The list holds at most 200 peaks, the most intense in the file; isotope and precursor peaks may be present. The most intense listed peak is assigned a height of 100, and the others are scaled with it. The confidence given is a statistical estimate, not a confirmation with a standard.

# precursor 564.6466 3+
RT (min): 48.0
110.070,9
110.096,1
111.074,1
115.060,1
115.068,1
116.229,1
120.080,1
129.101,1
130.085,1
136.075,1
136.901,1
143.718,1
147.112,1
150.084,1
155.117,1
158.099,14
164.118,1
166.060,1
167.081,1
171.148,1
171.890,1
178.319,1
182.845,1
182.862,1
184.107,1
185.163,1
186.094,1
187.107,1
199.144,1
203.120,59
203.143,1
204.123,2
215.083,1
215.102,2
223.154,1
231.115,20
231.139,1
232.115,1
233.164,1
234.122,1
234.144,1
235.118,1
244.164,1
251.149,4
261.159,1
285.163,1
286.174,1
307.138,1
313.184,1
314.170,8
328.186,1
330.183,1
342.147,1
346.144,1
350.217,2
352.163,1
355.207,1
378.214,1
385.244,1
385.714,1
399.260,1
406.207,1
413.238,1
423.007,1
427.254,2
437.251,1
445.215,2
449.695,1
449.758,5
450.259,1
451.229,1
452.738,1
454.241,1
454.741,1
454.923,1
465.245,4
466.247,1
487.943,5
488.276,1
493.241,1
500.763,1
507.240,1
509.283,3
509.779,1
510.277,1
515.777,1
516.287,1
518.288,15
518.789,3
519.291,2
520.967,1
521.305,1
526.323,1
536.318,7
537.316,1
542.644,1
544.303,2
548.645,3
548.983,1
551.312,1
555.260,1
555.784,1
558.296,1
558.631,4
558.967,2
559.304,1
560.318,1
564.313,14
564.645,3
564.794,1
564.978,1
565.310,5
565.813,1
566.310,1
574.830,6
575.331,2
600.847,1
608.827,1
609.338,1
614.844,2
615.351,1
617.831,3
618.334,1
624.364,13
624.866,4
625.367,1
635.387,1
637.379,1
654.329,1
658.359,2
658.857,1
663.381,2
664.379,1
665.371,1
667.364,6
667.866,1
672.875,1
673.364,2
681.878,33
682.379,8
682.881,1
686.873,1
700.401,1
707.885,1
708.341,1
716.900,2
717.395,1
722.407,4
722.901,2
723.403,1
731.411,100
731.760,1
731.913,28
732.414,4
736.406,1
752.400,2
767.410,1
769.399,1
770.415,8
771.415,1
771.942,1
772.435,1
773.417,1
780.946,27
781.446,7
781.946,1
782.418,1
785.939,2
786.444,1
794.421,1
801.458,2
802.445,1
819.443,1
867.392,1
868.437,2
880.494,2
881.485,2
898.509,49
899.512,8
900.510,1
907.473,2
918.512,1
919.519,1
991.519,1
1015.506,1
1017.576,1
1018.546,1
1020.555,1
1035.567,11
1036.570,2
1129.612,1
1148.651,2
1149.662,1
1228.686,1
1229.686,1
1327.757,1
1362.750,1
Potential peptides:
1) MVVDVLHPTRPNVSK | 0.99
Molecular formula: C74H126N22O21S; Theoretical neutral mass: 1690.9189 Da; Mass error: -0.5 ppm; Explained intensity: 78%; Bond coverage: 11 of 14; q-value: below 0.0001; Observed mass: 1690.918 Da
Fragment ions:
ion	m/z
imm H	110.070
imm H iso1	111.074
y(1)-H2O	129.101
y(1)-NH3	130.085
y(1)	147.112
int VV-CO	171.148
int VS	187.107
int VV	199.144
a(2)	203.120
a(2) iso1	204.123
int VD	215.102
int LH-CO	223.154
b(2)	231.115
y(2)	234.144
int HP	235.118
int LH	251.149
int VVD	314.170
int DVL	328.186
b(3)	330.183
int VLH	350.217
int PTR	355.207
int VVDV	413.238
int VDVL	427.254
b(4)	445.215
y(8)++	449.758
y(8)++ iso1	450.259
y(12)+++	454.923
int DVLH	465.245
int DVLH iso1	466.247
y(13)+++	487.943
y(13)+++ iso1	488.276
y(9)-H2O++	509.283
y(9)++	518.288
y(9)++ iso1	518.789
y(9)++ iso2	519.291
y(14)+++	520.967
y(14)+++ iso1	521.305
y(5)	544.303
prec+++	564.645
prec+++ iso1	564.978
y(10)++	574.830
y(10)++ iso1	575.331
y(11)++	624.364
y(11)++ iso1	624.866
y(11)++ iso2	625.367
int PTRPNV	665.371
y(12)-H2O++	672.875
y(12)-NH3++	673.364
y(12)++	681.878
y(12)++ iso1	682.379
y(12)++ iso2	682.881
y(13)-H2O++	722.407
y(13)++	731.411
y(13)++ iso1	731.913
y(13)++ iso2	732.414
y(14)-H2O++	771.942
y(14)-NH3++	772.435
b(14)++	773.417
y(14)++	780.946
y(14)++ iso1	781.446
y(14)++ iso2	781.946
b(7)	794.421
y(7)	801.458
y(8)-H2O	880.494
y(8)-NH3	881.485
y(8)	898.509
y(8) iso1	899.512
y(8) iso2	900.510
y(9)-NH3	1018.546
y(9)	1035.567
y(9) iso1	1036.570
y(10)	1148.651
y(10) iso1	1149.662
y(12)	1362.750

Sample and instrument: The study's record names Yarrowia lipolytica and Rhodotorula toruloides. Protease for the digest: trypsin. Fragment ions were generated by HCD.